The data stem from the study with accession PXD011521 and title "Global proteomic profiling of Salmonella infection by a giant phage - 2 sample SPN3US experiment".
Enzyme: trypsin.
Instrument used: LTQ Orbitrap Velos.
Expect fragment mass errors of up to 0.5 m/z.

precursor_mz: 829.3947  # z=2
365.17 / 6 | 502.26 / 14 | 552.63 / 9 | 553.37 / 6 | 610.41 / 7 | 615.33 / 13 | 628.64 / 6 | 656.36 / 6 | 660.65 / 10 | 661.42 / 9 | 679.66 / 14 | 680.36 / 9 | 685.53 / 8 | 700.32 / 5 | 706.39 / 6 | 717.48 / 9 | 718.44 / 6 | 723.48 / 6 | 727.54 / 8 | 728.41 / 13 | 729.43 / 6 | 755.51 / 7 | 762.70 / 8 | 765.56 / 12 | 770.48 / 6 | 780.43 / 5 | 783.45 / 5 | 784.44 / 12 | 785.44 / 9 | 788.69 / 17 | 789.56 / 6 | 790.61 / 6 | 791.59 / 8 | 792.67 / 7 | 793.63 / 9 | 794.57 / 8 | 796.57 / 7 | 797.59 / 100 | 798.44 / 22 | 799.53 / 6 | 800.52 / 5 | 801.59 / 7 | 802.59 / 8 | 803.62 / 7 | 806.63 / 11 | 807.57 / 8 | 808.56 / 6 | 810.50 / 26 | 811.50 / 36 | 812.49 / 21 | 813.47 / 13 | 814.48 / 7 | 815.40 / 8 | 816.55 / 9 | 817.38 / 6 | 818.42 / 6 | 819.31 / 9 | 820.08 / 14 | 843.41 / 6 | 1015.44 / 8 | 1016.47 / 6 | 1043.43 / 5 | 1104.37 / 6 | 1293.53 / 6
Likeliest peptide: (-17.03)-QLLTDNM(+15.99)DILHAM(+15.99)K
Chance of being right: 50%
Competing matches: (-17.03)-QILTDNM(+15.99)DILHAM(+15.99)K (50%)
Measured neutral mass: 1656.775 Da
Peak labels (best match): 365.17: y3, 502.26: y4, 610.41: y10^2+, 615.33: y5, 717.48: y12^2+, 728.41: y6, 729.43: y6 iso1, 797.59: b7-H2O, 798.44: b7-H2O iso1, 815.40: b7, 843.41: y7, 1015.44: a9, 1043.43: b9, 1293.53: b11